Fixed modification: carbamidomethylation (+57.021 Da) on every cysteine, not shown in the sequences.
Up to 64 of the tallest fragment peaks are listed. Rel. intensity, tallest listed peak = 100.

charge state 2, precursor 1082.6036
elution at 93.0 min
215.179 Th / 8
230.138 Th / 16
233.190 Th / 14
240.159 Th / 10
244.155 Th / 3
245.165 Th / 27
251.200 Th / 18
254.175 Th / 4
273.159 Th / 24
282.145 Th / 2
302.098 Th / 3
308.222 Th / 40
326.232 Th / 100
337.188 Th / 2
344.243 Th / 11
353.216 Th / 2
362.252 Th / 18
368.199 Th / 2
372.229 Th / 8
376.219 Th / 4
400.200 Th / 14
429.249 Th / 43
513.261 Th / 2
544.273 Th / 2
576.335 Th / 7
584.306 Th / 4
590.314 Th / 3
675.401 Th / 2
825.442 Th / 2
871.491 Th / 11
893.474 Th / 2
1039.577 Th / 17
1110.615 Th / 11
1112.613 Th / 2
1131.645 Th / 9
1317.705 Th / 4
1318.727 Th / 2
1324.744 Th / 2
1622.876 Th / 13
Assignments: 590.314: y6, 871.491: y9 +PAI, 1039.577: y11 +PA, 1110.615: y12 +A, 1622.876: y18, 273.159: b2 +[+26.0157]-VF, 372.229: b3 +V, 429.249: b4 +G, 245.165: a2, 337.188: internal-APAP, 353.216: internal-APAI
Proposed sequence: [+26.0157]-VFVGLPTTGGVAPAPAIAATEAK
P(correct): 0.40

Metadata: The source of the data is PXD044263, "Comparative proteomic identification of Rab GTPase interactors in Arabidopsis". The sample originates from Arabidopsis thaliana. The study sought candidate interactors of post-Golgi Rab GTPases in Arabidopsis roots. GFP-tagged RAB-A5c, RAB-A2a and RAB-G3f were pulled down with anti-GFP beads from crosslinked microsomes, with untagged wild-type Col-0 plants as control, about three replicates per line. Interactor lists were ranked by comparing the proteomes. Protease: trypsin. Which instrument? Q Exactive.